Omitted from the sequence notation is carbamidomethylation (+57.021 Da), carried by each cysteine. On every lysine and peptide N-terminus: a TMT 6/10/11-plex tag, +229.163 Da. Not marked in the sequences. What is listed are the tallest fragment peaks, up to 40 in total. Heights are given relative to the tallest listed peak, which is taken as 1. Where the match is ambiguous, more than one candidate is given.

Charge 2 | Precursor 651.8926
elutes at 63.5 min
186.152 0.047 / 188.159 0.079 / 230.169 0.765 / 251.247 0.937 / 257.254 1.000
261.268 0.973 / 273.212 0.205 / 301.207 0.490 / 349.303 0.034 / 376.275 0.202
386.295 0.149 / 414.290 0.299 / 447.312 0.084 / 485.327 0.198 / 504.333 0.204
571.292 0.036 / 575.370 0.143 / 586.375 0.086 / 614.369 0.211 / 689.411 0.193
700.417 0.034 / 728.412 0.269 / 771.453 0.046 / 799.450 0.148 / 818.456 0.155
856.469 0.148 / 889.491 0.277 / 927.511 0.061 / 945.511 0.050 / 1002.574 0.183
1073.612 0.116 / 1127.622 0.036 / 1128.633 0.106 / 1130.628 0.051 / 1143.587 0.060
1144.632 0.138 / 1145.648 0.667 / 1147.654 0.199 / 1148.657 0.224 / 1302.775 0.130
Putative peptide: AIAENAGAK, probability 99%
Mods: only the fixed ones | Elemental formula: C51[13C]8H101N13[15N]2O17 | Monoisotopic mass: 1301.7709 Da | Precursor error: -0.2 ppm | Share of listed intensity explained: 50% | Protein match: T-complex protein 1 subunit theta (MGAL_10B079740, A0A8B6CDY5) | Residues: 451-459 | Protein's organism: Mytilus galloprovincialis | Measured neutral mass: 1301.771 Da | Order not shown by the fragments: none
Fragment annotation:
186.152 0.047 (none) / 188.159 0.079 (none) / 230.169 0.765 (whole tag) / 251.247 0.937 (none) / 257.254 1.000 (none)
261.268 0.973 (none) / 273.212 0.205 (a1) / 301.207 0.490 (b1) / 349.303 0.034 (none) / 376.275 0.202 (y1)
386.295 0.149 (a2) / 414.290 0.299 (b2) / 447.312 0.084 (y2) / 485.327 0.198 (b3) / 504.333 0.204 (y3)
571.292 0.036 (none) / 575.370 0.143 (y4) / 586.375 0.086 (a4) / 614.369 0.211 (b4) / 689.411 0.193 (y5)
700.417 0.034 (a5) / 728.412 0.269 (b5) / 771.453 0.046 (a6) / 799.450 0.148 (b6) / 818.456 0.155 (y6)
856.469 0.148 (b7) / 889.491 0.277 (y7) / 927.511 0.061 (b8) / 945.511 0.050 (none) / 1002.574 0.183 (y8)
1073.612 0.116 (none) / 1127.622 0.036 (none) / 1128.633 0.106 (none) / 1130.628 0.051 (none) / 1143.587 0.060 (none)
1144.632 0.138 (none) / 1145.648 0.667 (none) / 1147.654 0.199 (none) / 1148.657 0.224 (none) / 1302.775 0.130 (p)

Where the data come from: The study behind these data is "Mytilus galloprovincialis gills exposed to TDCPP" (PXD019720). Sample organism: Mytilus galloprovincialis. The sample: run type: fraction series; material: gills; mixed conditions: control, solvent control (acetone) and TDCPP 10 µg/L at 7 and 28 days; extract: high pH reversed-phase peptide fraction; fraction: fraction 4. Digestion of the proteins employed trypsin. Instrument used: LTQ Orbitrap Elite.